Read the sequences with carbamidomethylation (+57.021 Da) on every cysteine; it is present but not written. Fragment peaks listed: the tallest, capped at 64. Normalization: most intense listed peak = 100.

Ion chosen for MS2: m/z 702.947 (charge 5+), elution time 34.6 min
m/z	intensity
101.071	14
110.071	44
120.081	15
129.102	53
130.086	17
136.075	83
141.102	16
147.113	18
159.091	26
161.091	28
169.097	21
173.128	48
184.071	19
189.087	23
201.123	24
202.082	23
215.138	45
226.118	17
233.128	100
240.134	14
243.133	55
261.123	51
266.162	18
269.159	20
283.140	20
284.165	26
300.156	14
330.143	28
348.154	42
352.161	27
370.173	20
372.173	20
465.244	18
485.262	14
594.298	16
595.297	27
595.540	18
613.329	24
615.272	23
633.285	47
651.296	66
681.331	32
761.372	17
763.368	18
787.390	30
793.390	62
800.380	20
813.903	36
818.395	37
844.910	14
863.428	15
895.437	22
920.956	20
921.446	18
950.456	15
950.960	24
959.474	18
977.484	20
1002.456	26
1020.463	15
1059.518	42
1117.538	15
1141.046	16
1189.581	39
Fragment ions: 147.113 = y1 +K, 594.298 = y4 +YFH, 681.331 = y5 +S, 818.395 = y6 +H, 1117.538 = y8 +WL, 844.910 = y13²⁺, 895.437 = y14²⁺ +T, 959.474 = y15²⁺ +Q, 1059.518 = y17²⁺ +SI, 1141.046 = y18²⁺ +Y, 1189.581 = y19²⁺ +P, 793.390 = y19³⁺, 189.087 = b2 +TS, 651.296 = b6, 1020.463 = b11, 129.102 = y1-H2O, 130.086 = y1-NH3, 266.162 = y2-H2O, 800.380 = y6-H2O, 950.456 = y15-H2O²⁺, 950.960 = y15-NH3²⁺, 284.165 = b3-H2O, 633.285 = b6-H2O, 1002.456 = b11-H2O, 161.091 = a2, 141.102 = internal PA-CO, 169.097 = internal PA, 173.128 = internal SL-CO, 184.071 = internal GGS-H2O, 201.123 = internal SL, 202.082 = internal GGS, 215.138 = internal LE-CO, 226.118 = internal PAG, 233.128 = internal YP-CO, 243.133 = internal LE, 261.123 = internal YP, 283.140 = internal PAGG, 300.156 = internal LEG, 330.143 = internal PYS-H2O, 348.154 = internal PYS, 370.173 = internal PAGGS, 101.071 = imm(Q), 110.071 = imm(H), 120.081 = imm(F), 136.075 = imm(Y), 159.091 = imm(W)
Peptide: TSLEGYPAGGSLPYSIQTAEKQ[+0.9840]NWLHSYFHK, probability 50%; TSLEGYPAGGSLPYSIQTAEKQN[+0.9840]WLHSYFHK, probability 35%
These differ only in where the modification sits.
Protein: Tyrosyl-DNA phosphodiesterase 1 (TDP1, Q9NUW8) | Position in protein: 449-479 | Protein's organism: Homo sapiens | Precursor neutral mass: 3509.699 Da

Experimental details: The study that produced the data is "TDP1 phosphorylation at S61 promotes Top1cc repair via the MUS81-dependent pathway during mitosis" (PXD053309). Organism(s): Homo sapiens. Proteins were subjected to digestion with trypsin. MS/MS on Q Exactive, fragmentation by HCD.